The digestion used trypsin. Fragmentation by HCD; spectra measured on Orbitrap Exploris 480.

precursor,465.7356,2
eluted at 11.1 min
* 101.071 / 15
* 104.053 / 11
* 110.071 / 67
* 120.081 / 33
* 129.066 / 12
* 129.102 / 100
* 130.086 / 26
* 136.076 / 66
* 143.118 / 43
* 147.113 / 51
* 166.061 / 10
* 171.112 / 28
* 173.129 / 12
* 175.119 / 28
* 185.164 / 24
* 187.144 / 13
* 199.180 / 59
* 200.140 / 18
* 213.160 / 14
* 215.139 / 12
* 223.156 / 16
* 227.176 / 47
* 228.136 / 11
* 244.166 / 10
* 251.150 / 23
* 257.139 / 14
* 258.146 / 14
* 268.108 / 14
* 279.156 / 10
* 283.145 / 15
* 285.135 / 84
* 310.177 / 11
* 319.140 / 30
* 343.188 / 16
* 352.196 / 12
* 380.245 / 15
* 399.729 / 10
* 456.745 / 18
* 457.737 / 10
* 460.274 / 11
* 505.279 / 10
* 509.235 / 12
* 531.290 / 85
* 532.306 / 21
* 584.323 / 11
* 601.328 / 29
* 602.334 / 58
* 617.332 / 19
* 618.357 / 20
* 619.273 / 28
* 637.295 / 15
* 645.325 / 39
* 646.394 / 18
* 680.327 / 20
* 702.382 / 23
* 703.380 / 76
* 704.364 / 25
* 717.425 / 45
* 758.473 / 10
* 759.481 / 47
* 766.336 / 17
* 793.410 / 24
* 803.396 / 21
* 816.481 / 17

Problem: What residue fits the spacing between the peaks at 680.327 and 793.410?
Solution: A gap of 113.083 fits leucine or isoleucine (L/I), residue mass 113.084.

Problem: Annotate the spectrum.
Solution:
101.071 imm Q
110.071 imm H
120.081 imm F
129.102 y1-H2O
130.086 y1-NH3
147.113 y1
223.156 a2
251.150 b2
352.196 a3
509.235 b4
637.295 b5
680.327 y5
793.410 y6

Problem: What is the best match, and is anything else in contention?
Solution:
#1 HLEEQFK - fairly confident

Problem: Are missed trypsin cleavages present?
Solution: None.

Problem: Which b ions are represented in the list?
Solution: b2, b4 and b5.

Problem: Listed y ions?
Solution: y1, y5 and y6.

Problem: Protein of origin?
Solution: Putative cysteine ligase BshC (bshC, F0RH24, Cellulophaga lytica), residues 426 to 432.